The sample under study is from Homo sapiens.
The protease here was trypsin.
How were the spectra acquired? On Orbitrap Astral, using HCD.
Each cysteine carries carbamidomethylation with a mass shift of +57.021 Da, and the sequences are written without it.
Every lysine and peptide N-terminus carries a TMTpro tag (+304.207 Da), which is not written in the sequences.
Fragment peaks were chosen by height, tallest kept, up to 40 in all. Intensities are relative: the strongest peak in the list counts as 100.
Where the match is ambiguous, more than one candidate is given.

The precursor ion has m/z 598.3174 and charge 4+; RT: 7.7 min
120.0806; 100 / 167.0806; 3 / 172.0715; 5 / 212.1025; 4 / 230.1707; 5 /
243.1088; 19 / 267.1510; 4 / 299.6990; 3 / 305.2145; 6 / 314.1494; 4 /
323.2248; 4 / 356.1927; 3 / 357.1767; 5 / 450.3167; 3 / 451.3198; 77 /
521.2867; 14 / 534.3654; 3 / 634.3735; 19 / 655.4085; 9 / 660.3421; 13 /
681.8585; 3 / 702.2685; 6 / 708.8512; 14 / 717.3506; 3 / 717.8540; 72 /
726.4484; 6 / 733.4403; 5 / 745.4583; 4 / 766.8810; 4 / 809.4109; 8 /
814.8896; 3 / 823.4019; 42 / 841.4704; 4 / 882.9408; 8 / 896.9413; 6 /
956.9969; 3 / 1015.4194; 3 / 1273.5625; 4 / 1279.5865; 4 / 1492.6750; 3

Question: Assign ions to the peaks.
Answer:
mz,ion
120.0806,F immonium
451.3198,y1
717.8540,b10 2+
823.4019,b12 2+
634.3735,b3
708.8512,b10-H2O 2+
521.2867,b2
660.3421,b9 2+
305.2145,tag ion
896.9413,b13 2+
733.4403,b4
212.1025,PN internal
745.4583,y3
814.8896,b12-NH3 2+
299.6990,y2 2+

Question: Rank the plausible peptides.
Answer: SELVADREDDPNFFK
ID confidence: secure, 99%

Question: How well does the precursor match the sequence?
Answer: theoretical_mz=598.3175; error=-0.2 ppm.